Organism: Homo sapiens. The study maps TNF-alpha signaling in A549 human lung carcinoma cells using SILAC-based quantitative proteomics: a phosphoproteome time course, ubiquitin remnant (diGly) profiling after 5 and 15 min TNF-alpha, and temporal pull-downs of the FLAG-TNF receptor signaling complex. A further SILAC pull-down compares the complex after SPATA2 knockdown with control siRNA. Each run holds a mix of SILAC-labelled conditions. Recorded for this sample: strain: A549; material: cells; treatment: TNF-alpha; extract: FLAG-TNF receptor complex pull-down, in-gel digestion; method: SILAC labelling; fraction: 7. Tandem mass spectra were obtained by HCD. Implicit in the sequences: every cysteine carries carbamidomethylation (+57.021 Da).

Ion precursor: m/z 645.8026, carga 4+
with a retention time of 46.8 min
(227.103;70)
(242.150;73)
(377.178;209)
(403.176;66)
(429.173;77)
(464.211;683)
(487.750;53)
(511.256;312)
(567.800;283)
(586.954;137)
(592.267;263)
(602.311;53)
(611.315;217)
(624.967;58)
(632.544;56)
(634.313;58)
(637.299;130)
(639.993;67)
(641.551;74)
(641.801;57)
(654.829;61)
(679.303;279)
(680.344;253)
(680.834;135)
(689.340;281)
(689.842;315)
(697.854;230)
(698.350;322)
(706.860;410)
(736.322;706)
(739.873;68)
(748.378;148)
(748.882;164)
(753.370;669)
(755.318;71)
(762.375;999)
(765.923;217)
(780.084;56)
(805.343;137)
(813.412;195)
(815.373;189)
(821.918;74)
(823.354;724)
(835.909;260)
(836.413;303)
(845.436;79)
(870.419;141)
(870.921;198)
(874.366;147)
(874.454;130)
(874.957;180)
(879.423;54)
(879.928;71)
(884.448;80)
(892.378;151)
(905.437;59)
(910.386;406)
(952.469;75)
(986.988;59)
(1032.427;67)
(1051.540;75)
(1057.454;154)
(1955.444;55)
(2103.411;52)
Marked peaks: 762.38 (b14(2+)), 823.35 (y8), 736.32 (y7), 464.21 (y4), 753.37 (b14-H2O(2+)), 910.39 (y9), 698.35 (b13(2+)), 689.84 (b13-H2O(2+) iso1), 511.26 (b9(2+)), 836.41 (b15(2+) iso1), 567.80 (b10(2+)), 689.34 (b13-H2O(2+)), 679.30 (y6), 592.27 (y5), 835.91 (b15(2+)), 611.32 (b11(2+)), 377.18 (y3), 870.92 (b16-NH3(2+)), 813.41 (b7), 1057.45 (y10), 892.38 (y9-H2O), 870.42 (b16-H2O(2+)), 805.34 (y8-H2O), 884.45 (b8), 641.55 (precursor-NH3(4+)), 879.93 (b16(2+) iso1), 403.18 (y8-H2O(2+)), 654.83 (b12(2+)), 641.80 (precursor-NH3(4+) iso1), 879.42 (b16(2+)), 602.31 (b11-H2O(2+))
Putative IDs: {"RLLEGEDAHLSSSQFSSGSQSSRD": 0.99}
Modified residues: none; Error: -1.4 ppm; Explained intensity: 70%; Cleavages seen: 15 of 23; Species: Homo sapiens